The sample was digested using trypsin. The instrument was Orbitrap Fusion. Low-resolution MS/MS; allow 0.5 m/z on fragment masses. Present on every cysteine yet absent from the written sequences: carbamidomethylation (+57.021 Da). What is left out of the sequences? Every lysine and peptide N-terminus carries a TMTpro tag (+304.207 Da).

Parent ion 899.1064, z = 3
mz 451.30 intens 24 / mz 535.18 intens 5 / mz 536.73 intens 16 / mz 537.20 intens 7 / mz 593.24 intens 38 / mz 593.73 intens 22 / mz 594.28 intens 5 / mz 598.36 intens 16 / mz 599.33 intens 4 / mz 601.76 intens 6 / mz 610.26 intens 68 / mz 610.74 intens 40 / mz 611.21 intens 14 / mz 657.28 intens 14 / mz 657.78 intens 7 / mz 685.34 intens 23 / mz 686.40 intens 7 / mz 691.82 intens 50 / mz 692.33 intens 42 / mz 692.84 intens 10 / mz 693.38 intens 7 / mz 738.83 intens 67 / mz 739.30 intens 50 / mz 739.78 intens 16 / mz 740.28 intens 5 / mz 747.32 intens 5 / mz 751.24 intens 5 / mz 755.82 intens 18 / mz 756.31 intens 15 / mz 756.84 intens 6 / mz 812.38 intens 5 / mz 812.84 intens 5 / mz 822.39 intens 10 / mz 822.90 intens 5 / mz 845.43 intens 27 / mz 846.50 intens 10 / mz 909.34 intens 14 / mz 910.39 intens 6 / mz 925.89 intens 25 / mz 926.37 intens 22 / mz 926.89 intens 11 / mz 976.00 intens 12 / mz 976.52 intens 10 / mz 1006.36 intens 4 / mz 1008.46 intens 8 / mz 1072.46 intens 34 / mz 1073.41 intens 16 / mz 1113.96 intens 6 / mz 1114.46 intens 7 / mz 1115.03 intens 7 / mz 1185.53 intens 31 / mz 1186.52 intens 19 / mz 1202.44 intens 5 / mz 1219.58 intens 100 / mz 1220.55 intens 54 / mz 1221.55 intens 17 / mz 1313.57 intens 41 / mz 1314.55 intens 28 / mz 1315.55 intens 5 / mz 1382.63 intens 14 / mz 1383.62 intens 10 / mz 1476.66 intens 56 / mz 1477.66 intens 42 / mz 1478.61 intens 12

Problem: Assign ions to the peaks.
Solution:
y(1) 451.30
b(6)++ 536.73
b(7)++ 593.24
y(2) 598.36
y(2) isotope 599.33
y(7)++ 610.26
b(8)++ 657.28
y(3) 685.34
y(3) isotope 686.40
y(8)++ 691.82
b(9)++ 738.83
y(9)++ 755.82
y(10)++ 812.38
y(4) 845.43
y(4) isotope 846.50
b(5) 909.34
b(5) isotope 910.39
b(12)++ 925.89
y(5) 1008.46
b(6) 1072.46
b(6) isotope 1073.41
b(15)-H2O++ 1113.96
b(7) 1185.53
b(7) isotope 1186.52
y(7) 1219.58
y(7) isotope 1220.55
b(8) 1313.57
b(8) isotope 1314.55
y(8) 1382.63
y(8) isotope 1383.62
b(9) 1476.66
b(9) isotope 1477.66

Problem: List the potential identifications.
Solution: ICDTDYIQYPNYCSFK
ID confidence: 0.99
Could also be: none close

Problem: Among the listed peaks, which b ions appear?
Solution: b5, b6, b7, b8, b9 and b12.